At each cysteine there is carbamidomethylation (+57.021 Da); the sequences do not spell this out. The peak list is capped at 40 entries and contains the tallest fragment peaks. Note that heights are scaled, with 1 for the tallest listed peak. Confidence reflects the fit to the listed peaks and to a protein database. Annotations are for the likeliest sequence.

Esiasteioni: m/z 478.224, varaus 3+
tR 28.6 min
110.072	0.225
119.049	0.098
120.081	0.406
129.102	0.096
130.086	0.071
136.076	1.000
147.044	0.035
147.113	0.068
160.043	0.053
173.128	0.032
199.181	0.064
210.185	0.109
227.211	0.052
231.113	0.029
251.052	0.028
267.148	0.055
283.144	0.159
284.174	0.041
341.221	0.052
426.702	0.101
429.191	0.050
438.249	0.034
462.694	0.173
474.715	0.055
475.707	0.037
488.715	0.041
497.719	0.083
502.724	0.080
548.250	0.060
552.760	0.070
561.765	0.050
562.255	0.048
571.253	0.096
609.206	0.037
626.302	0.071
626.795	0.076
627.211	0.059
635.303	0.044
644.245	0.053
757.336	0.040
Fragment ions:
- y1, 147.113
- y2, 284.174
- y4, 438.249
- y10^2, 561.765
- y11^2, 635.303
- y1-H2O, 129.102
- y1-NH3, 130.086
- y2-NH3, 267.148
- y6-H2O, 644.245
- y7-H2O, 757.336
- y8-NH3^2, 429.191
- y10-H2O^2, 552.760
- y11-H2O^2, 626.302
- y11-NH3^2, 626.795
- a2, 283.144
- immonium H, 110.072
- immonium F, 120.081
- immonium Y, 136.076
Peptide: YFFTVIDAPGHK with a calcium ion in place of two protons (+37.947 Da) (unlocalised) [toss-up]

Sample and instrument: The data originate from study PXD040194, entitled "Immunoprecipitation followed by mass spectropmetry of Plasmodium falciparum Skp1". Sampled organism(s): Plasmodium falciparum 3D7. The protease used was trypsin. Instrument: Q Exactive HF; fragmentation: HCD.